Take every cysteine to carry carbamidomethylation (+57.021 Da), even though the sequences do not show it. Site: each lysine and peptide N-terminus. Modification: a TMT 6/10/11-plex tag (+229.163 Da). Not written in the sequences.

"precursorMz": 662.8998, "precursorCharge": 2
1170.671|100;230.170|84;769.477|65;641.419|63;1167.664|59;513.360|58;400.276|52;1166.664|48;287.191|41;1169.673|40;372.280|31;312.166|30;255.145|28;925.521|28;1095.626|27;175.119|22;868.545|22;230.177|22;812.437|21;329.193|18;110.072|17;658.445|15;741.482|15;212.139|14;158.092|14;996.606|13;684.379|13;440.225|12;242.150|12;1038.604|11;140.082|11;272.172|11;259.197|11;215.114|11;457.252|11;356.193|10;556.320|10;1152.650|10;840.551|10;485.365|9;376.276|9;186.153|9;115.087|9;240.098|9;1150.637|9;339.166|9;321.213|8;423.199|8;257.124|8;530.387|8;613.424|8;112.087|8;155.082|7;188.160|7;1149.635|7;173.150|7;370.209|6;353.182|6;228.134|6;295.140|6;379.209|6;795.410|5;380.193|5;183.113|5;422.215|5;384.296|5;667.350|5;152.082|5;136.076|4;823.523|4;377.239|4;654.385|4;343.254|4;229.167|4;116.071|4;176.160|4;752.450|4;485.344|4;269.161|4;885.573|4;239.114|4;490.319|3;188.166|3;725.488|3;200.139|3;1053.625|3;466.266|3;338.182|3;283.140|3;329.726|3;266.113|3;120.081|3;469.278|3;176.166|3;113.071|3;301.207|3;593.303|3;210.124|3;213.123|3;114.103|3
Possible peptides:
  GLLQQVQGPR | firm, 99%
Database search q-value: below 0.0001 | Observed mass: 1323.785 Da | Order not fixed by the main ion series: none
Annotation:
m/z 112.087: imm. R-NH3
m/z 155.082: GP internal
m/z 158.092: y1-NH3
m/z 175.119: y1
m/z 200.139: QV-CO internal
m/z 228.134: QV internal
m/z 230.170: whole tag
m/z 242.150: LQ internal
m/z 255.145: y2-NH3
m/z 257.124: QQ internal
m/z 259.197: a1
m/z 272.172: y2
m/z 283.140: QGP internal
m/z 287.191: b1
m/z 312.166: y3-NH3
m/z 329.193: y3
m/z 356.193: QQV internal
m/z 370.209: LQQ internal
m/z 372.280: a2
m/z 400.276: b2
m/z 440.225: y4-NH3
m/z 457.252: y4
m/z 469.278: LQQV internal
m/z 485.365: a3
m/z 513.360: b3
m/z 556.320: y5
m/z 613.424: a4
m/z 641.419: b4
m/z 654.385: precursor-NH3²⁺
m/z 667.350: y6-NH3
m/z 684.379: y6
m/z 741.482: a5
m/z 752.450: b5-NH3
m/z 769.477: b5
m/z 795.410: y7-NH3
m/z 812.437: y7
m/z 840.551: a6
m/z 868.545: b6
m/z 925.521: y8
m/z 996.606: b7
m/z 1038.604: y9
m/z 1053.625: b8

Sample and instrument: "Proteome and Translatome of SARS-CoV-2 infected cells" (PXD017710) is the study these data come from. The sample was taken from Homo sapiens. The sample: run type: fraction series; material: cells; fraction: 7. Peptides were produced with trypsin as the protease. Instrument: Q Exactive HF (fragmentation by HCD).